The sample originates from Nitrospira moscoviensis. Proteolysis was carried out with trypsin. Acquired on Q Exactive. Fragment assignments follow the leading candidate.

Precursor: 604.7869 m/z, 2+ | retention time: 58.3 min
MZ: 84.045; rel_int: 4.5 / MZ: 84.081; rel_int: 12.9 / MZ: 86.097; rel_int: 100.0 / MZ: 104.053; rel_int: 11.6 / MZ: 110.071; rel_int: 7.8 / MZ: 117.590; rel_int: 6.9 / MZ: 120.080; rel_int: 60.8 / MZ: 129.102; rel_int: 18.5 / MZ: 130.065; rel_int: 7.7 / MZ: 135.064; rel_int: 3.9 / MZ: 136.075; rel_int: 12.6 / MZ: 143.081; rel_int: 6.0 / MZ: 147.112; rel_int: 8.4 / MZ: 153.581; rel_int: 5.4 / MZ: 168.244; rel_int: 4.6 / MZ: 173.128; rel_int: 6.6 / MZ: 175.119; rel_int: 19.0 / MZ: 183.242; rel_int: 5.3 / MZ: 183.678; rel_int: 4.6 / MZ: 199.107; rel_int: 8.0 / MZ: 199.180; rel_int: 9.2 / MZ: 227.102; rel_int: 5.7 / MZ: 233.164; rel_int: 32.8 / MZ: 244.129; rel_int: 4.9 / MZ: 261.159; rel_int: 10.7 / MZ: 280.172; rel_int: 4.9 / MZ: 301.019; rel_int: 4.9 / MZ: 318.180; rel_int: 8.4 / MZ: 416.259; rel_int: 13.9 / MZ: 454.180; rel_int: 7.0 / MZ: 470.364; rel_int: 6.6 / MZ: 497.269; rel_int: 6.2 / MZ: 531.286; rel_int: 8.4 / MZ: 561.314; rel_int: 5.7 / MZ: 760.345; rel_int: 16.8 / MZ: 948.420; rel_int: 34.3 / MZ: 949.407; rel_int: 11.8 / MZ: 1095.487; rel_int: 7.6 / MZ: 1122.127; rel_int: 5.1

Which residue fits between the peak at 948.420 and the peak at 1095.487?
Observed difference: 147.067. Matching residue: phenylalanine (F). Residue mass: 147.068.

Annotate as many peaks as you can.
175.12 y1+ | 416.26 y3+ | 531.29 y4+ | 948.42 y8+ | 1095.49 y9+ | 261.16 b2+ | 318.18 b3+ | 233.16 a2+ | 84.05 Q-NH3 immonium | 86.10 L/I immonium | 104.05 M immonium | 120.08 F immonium

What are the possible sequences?
LFGMNDDQIR (firm, 99%)

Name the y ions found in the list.
y1, y3, y4, y8 and y9.